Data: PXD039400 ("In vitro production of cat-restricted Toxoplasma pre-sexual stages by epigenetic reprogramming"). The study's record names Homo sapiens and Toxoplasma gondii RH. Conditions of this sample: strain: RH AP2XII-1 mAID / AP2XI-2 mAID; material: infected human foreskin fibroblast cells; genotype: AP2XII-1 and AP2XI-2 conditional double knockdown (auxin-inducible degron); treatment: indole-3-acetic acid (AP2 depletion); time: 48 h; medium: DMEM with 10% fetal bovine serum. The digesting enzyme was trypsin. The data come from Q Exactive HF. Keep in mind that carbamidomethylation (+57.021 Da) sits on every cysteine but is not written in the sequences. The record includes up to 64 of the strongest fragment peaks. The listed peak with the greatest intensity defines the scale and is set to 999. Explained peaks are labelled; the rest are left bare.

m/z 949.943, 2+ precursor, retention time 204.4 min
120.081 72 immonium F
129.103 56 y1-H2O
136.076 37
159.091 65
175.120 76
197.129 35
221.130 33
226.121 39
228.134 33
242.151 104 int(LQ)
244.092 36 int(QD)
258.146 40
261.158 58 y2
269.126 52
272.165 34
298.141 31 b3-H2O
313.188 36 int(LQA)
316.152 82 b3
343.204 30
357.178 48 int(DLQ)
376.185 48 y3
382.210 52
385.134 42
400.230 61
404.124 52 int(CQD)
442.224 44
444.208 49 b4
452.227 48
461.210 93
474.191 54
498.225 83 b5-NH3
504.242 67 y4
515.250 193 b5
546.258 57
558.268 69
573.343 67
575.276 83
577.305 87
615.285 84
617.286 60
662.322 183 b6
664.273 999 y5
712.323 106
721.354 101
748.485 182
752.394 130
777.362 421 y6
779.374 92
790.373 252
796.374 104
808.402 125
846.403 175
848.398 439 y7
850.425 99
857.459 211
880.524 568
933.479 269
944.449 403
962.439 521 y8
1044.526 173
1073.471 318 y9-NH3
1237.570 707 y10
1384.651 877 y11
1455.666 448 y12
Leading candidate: SDLQAFFQNAICQDNK
Match probability: 0.99
Calculated mass: 1897.8629 Da
Bond coverage: 11 of 15
Precursor neutral mass: 1897.871 Da
Order taken from the database: S1-L3, F7-Q8, N15-K16